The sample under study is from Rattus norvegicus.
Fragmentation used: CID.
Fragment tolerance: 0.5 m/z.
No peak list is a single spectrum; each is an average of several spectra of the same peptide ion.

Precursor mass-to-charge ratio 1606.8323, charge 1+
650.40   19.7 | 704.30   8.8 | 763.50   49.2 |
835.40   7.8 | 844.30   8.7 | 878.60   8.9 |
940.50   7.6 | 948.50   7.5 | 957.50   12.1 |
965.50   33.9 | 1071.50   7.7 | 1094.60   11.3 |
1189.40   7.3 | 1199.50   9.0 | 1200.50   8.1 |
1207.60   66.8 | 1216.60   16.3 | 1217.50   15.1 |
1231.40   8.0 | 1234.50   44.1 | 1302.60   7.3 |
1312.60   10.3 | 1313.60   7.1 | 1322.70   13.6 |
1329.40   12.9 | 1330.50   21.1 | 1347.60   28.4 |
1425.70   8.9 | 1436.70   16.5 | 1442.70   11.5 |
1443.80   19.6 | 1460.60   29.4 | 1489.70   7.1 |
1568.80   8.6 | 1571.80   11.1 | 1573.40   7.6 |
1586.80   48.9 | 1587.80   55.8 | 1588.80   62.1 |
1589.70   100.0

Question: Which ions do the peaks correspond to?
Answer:
ion	m/z
y5	650.40
y6 +I	763.50
y7 +D	878.60
y8 +S	965.50
y9 +E	1094.60
y10 +I	1207.60
y11 +D	1322.70
y12 +N	1436.70
b8	844.30
b9 +I	957.50
b10 +N	1071.50
b11 +Y	1234.50
b12 +L	1347.60
b13 +L	1460.60
b11-H2O	1216.60
b13-H2O	1442.70
precursor-H2O	1588.80
precursor-NH3	1589.70
b11-H2O isotope	1217.50

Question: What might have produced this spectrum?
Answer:
#1 VANDIESDINYLLK, probability 99%

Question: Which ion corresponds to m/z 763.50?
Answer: The signal at m/z 763.50 corresponds to y6, namely the last 6 residues (INYLLK), charge 1+.

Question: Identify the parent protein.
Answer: Angiotensin-converting enzyme (Ace, P47820), residues 449 to 462.

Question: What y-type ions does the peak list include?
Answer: y5, y6, y7, y8, y9, y10, y11 and y12.